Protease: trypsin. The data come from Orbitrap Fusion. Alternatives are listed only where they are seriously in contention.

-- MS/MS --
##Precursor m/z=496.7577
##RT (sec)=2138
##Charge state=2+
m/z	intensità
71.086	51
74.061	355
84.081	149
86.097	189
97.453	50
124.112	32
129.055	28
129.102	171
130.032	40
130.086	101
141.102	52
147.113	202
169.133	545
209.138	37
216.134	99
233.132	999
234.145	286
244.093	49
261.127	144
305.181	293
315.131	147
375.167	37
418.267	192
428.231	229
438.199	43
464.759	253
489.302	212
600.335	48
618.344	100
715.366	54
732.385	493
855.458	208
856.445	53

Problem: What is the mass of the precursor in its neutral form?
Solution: 991.501 Da, where the mass equals 2 times (m/z − 1.00728).

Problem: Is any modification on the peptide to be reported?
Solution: Modified: yes (oxidation on M1).

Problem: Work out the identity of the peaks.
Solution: y1 = 147.113; y2 = 234.145; y3 = 305.181; y4 = 418.267; y5 = 489.302; y6 = 618.344; y7 = 732.385; b2 = 261.127; b3 = 375.167; y1-H2O = 129.102; y1-NH3 = 130.086; y2-H2O = 216.134; y6-H2O = 600.335; y7-NH3 = 715.366; a2 = 233.132; prec-CH4SO²⁺ = 464.759; internal-NE = 244.093; internal-NEA = 315.131; immonium K-NH3 = 84.081; immonium L/I = 86.097

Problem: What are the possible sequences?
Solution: M(ox)INEALASK - 0.99

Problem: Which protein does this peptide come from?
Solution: Protein LHCP TRANSLOCATION DEFECT (CHLRE_12g551950v5, A8IYJ6), residues 154 to 162.

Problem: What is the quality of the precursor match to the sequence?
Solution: Calc. m/z 496.7577, error 0.0 ppm.